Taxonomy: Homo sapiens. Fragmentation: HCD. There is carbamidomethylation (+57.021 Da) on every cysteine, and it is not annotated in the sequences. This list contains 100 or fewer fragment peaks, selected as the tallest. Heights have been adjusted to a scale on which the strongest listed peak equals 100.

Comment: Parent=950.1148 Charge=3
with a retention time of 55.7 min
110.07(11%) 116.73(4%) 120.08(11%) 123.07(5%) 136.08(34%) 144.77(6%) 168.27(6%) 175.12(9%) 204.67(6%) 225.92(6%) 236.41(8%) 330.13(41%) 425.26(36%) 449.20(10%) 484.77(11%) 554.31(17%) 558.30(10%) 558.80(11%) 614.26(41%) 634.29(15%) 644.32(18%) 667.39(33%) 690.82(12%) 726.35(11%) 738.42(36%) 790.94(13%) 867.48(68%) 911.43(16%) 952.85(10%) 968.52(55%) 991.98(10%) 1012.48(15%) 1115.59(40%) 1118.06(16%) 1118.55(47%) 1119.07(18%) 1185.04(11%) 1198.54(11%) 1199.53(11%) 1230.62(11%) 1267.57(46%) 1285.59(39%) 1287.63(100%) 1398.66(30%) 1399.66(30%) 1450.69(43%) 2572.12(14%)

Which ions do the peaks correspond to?
175.12 [y1 +R], 425.26 [y3 +HL], 554.31 [y4 +E], 667.39 [y5 +L], 738.42 [y6 +A], 867.48 [y7 +E], 968.52 [y8 +T], 484.77 [y8++], 1115.59 [y9 +F], 558.30 [y9++], 1230.62 [y10 +D], 1287.63 [y11 +G], 644.32 [y11++], 1450.69 [y12 +Y], 1118.06 [y20++], 330.13 [b3 +(ac)-SEA], 614.26 [b5 +FH], 911.43 [b8 +PTV], 1012.48 [b9 +T], 1198.54 [b11 +GE], 1285.59 [b12 +S], 1398.66 [b13 +L], 1267.57 [b12-H2O], 634.29 [b12-H2O++], 690.82 [b13-H2O++], 110.07 [immonium H], 120.08 [immonium F], 136.08 [immonium Y], 558.80 [y9++ isotope], 1399.66 [b13 isotope]

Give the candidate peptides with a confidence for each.
(ac)-SEAFHPTVTGESLYGDFTEALEHLR
Assignment confidence: 99%

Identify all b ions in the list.
b3, b5, b8, b9, b11, b12 and b13.

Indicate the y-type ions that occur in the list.
y1, y3, y4, y5, y6, y7, y8, y9, y10, y11, y12 and y20.